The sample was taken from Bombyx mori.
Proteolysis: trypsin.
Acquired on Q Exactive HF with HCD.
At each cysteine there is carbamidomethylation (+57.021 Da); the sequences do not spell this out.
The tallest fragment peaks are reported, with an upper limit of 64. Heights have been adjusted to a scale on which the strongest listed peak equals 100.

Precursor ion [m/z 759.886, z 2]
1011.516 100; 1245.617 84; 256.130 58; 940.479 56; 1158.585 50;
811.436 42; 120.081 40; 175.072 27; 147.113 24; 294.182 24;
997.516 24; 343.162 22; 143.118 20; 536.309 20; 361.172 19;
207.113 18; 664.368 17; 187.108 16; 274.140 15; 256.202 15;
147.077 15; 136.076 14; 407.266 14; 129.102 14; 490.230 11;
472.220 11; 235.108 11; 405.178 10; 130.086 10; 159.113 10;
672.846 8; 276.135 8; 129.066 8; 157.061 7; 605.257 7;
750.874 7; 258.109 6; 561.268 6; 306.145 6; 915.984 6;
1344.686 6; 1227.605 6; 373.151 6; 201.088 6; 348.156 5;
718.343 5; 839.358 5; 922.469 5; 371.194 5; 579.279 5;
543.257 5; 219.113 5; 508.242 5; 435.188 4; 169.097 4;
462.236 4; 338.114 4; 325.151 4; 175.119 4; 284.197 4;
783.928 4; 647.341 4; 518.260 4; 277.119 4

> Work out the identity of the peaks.
y1 +K	147.113
y2 +F	294.182
y3 +L	407.266
y4 +E	536.309
y5 +Q	664.368
y6 +F	811.436
y7 +E	940.479
y8 +A	1011.516
y9 +F	1158.585
y10 +S	1245.617
y11 +V	1344.686
y11++	672.846
b2 +SS	175.072
b3 +V	274.140
b4 +S	361.172
b5 +F	508.242
b6 +A	579.279
y1-H2O	129.102
y1-NH3	130.086
y5-NH3	647.341
y7-H2O	922.469
y10-H2O	1227.605
b2-H2O	157.061
b3-H2O	256.130
b4-H2O	343.162
b5-H2O	490.230
b6-H2O	561.268
a2	147.077
precursor-H2O++	750.874
internal SV-CO	159.113
internal SV-H2O	169.097
internal SV	187.108
internal AE	201.088
internal SF-CO	207.113
internal FA	219.113
internal SF	235.108
internal QE	258.109
internal FQ	276.135
internal EF	277.119
internal SFA	306.145
internal FAE	348.156
internal QEL	371.194
internal EFQ	405.178
internal SFAE	435.188
internal FQEL	518.260
imm(F)	120.081

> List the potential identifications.
SSVSFAEFQELFK
Confidence: 99%
Could also be: none in contention

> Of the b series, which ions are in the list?
b2, b3, b4, b5 and b6.

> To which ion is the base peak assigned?
Peak at m/z 1011.516, assigned y8: the last 8 residues (AEFQELFK), charge 1+.